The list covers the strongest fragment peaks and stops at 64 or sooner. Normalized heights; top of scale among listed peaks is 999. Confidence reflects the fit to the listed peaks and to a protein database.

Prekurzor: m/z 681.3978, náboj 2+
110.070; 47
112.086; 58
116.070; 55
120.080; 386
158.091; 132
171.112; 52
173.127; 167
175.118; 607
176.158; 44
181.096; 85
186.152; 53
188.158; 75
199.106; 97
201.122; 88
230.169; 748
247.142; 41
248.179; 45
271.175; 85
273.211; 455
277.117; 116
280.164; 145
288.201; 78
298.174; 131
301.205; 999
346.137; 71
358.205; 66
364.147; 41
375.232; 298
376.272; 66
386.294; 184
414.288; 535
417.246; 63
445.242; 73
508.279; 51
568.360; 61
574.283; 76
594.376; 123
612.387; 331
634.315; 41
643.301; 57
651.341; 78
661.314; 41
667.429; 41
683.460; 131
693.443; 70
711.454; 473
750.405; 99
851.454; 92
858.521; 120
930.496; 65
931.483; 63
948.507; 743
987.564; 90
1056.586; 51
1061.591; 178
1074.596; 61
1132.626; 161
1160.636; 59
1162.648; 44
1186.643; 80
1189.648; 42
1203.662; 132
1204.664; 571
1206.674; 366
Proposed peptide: [TMT6plex]-ALPTVFESIR [0.99]
PTMs: a TMT 6/10/11-plex tag on the N-terminus; Formula: C60[13C]4H105N14[15N]O17; Error: -7.8 ppm; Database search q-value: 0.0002; Residues whose order the peaks leave open: none
What each peak is:
* 175.118 = y1+
* 288.201 = y2+
* 375.232 = y3+
* 651.341 = y5+
* 750.405 = y6+
* 851.454 = y7+
* 948.507 = y8+
* 1061.591 = y9+
* 301.205 = b1+
* 414.288 = b2+
* 612.387 = b4+
* 711.454 = b5+
* 858.521 = b6+
* 987.564 = b7+
* 1074.596 = b8+
* 158.091 = y1-NH3+
* 271.175 = y2-NH3+
* 358.205 = y3-NH3+
* 634.315 = y5-NH3+
* 930.496 = y8-H2O+
* 931.483 = y8-NH3+
* 594.376 = b4-H2O+
* 693.443 = b5-H2O+
* 1056.586 = b8-H2O+
* 273.211 = a1+
* 386.294 = a2+
* 683.460 = a5+
* 171.112 = int(PT-CO)
* 173.127 = int(TV-CO)
* 181.096 = int(PT-H2O)
* 199.106 = int(PT)
* 201.122 = int(TV)
* 247.142 = int(VF)
* 277.117 = int(FE)
* 280.164 = int(PTV-H2O)
* 298.174 = int(PTV)
* 346.137 = int(FES-H2O)
* 364.147 = int(FES)
* 445.242 = int(PTVF)
* 574.283 = int(PTVFE)
* 661.314 = int(PTVFES)
* 112.086 = immonium R-NH3
* 120.080 = immonium F
* 230.169 = cleaved tag

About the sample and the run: Digested with trypsin. The fragments were produced by HCD.